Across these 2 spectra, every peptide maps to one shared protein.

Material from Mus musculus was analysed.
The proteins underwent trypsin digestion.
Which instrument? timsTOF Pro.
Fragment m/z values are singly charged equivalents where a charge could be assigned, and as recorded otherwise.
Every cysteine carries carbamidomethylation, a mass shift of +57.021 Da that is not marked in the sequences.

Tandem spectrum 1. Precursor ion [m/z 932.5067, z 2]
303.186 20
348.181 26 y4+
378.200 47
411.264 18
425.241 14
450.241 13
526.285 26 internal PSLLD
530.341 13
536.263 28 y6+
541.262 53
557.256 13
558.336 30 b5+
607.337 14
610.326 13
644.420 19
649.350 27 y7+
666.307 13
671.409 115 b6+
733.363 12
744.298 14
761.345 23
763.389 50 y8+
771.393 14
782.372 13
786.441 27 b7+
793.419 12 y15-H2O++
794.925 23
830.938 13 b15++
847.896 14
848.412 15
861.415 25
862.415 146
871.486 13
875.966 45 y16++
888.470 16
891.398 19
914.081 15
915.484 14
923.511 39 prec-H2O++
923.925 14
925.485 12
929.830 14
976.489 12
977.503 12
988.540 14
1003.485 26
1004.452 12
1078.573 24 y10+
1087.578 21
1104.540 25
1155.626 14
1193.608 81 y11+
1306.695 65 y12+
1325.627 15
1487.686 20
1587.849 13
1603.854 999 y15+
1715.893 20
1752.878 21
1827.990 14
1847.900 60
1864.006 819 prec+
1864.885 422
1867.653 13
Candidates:
* LFPSLLDTK(hib)NLSTGSGK, 0.90

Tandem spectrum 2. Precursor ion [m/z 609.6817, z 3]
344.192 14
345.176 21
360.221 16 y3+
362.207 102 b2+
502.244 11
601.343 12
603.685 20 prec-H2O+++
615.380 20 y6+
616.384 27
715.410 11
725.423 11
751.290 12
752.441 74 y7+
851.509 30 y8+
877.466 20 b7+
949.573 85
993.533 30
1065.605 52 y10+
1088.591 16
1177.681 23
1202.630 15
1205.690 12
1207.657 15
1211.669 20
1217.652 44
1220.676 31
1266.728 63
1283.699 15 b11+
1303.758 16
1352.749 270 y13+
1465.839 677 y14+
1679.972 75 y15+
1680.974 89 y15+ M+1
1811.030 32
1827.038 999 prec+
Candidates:
* FK(hib)LSSLDVVHAALVNK, 0.90

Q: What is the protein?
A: Glycine N-acyltransferase (Glyat, Q91XE0).

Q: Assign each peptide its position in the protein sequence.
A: LFPSLLDTKNLSTGSGK (143-159), FKLSSLDVVHAALVNK (168-183).

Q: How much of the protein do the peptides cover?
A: Covered: 33 of 296 residues = 11%.